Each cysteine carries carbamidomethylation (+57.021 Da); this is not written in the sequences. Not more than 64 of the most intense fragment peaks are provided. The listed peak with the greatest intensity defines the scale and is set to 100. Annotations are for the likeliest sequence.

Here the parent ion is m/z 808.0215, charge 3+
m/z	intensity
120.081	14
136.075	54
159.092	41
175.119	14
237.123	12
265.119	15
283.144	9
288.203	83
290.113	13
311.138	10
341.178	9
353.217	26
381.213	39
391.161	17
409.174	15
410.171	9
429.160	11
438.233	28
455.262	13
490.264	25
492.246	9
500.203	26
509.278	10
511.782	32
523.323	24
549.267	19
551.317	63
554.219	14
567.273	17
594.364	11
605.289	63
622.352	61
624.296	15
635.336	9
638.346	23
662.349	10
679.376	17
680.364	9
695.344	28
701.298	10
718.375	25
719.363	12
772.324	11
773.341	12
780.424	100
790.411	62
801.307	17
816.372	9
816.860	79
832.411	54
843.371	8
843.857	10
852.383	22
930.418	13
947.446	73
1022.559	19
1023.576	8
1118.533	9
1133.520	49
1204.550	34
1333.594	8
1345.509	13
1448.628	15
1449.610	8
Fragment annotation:
y(1) 175.12
y(2) 288.20
y(4) 490.26
y(5) 605.29
y(6) 718.38
y(7) 832.41
y(8) 947.45
y(9) 1133.52
y(9)²⁺ 567.27
y(10) 1204.55
y(11) 1333.59
y(12) 1448.63
y(14)²⁺ 816.86
y(15)²⁺ 852.38
b(4) 409.17
y(4)-NH3²⁺ 237.12
y(8)-NH3 930.42
y(15)-H2O²⁺ 843.37
y(15)-NH3²⁺ 843.86
b(3)-H2O 290.11
b(4)-H2O 391.16
b(5)-H2O 554.22
b(6)-H2O 701.30
b(7)-H2O 772.32
internal-YT 265.12
internal-YF-CO 283.14
internal-YF 311.14
internal-PSN(deam)E 429.16
internal-PSN(deam)EA 500.20
F immonium 120.08
Y immonium 136.08
W immonium 159.09
Potential peptides:
1. GSYTYFAPSN(deam)EAWDNLDSDIR (98%)
Molecular formula: C107H148N26O39
Matched intensity: 54%
Neutral mass: 2421.043 Da
Residues the ladder does not order: G1-T4, Y5-F6, P8-S9, S18-D19

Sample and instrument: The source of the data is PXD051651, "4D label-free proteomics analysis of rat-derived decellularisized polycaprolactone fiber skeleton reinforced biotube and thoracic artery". Material from Rattus norvegicus was analysed. Sample details: material: decellularized polycaprolactone fiber reinforced biotube. Protease used: trypsin. Fragmentation: HCD; instrument: Orbitrap Fusion.